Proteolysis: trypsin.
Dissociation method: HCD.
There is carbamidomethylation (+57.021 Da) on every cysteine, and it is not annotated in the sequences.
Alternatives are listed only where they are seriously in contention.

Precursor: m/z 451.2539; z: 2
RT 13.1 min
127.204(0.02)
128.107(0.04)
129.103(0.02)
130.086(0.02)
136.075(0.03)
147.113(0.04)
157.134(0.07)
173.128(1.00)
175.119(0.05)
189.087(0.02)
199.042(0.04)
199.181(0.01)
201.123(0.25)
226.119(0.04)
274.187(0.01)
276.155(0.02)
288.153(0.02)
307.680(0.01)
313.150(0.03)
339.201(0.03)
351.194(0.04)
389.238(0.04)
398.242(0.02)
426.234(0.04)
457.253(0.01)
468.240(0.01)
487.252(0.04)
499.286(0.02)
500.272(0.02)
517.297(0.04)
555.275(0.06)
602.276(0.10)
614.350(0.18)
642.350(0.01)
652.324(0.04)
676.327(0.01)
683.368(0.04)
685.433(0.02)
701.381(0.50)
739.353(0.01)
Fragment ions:
| m/z | ion |
|---|---|
| 147.11 | y1 +K |
| 389.24 | y3 +EL |
| 517.30 | y4 +Q |
| 614.35 | y5 +P |
| 307.68 | y5^2 |
| 701.38 | y6 +S |
| 351.19 | y6^2 |
| 201.12 | b2 +TV |
| 288.15 | b3 +S |
| 129.10 | y1-H2O |
| 130.09 | y1-NH3 |
| 499.29 | y4-H2O |
| 500.27 | y4-NH3 |
| 683.37 | y6-H2O |
| 173.13 | a2 |
| 226.12 | internal PQ |
| 313.15 | internal SPQ |
Assignment: TVSPQELK (prob. 60%) / SISPQLEK (prob. 15%)
The evidence is split between these peptides.
Precursor neutral mass: 900.493 Da